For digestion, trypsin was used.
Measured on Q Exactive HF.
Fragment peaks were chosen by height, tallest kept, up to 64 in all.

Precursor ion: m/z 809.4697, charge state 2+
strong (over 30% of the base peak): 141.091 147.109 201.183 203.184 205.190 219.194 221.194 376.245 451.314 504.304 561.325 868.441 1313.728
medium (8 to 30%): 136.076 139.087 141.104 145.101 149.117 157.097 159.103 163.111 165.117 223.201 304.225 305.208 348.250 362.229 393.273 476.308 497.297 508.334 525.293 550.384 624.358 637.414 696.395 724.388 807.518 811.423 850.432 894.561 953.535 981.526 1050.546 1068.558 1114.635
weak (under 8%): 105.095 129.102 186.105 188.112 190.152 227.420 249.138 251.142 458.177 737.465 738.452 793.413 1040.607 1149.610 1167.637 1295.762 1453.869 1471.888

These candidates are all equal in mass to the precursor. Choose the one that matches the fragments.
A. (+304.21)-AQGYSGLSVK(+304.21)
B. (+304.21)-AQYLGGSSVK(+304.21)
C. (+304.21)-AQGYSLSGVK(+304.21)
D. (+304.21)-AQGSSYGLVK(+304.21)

Answer: A ((+304.21)-AQGYSGLSVK(+304.21)). The b and y ions that match come to 15 for A, 9 for B, 12 for C and 8 for D.

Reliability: 0.99
Assigned peaks:
ion	m/z
Y immonium	136.076
whole tag	305.208
a1	348.250
b1	376.245
y1	451.314
a2	476.308
b2	504.304
y2	550.384
b3	561.325
y3	637.414
a4	696.395
b4	724.388
b5-H2O	793.413
y5	807.518
b5	811.423
b6-H2O	850.432
b6	868.441
y6	894.561
a7	953.535
b7	981.526
b8-H2O	1050.546
b8	1068.558
y8	1114.635
b9-H2O	1149.610
b9	1167.637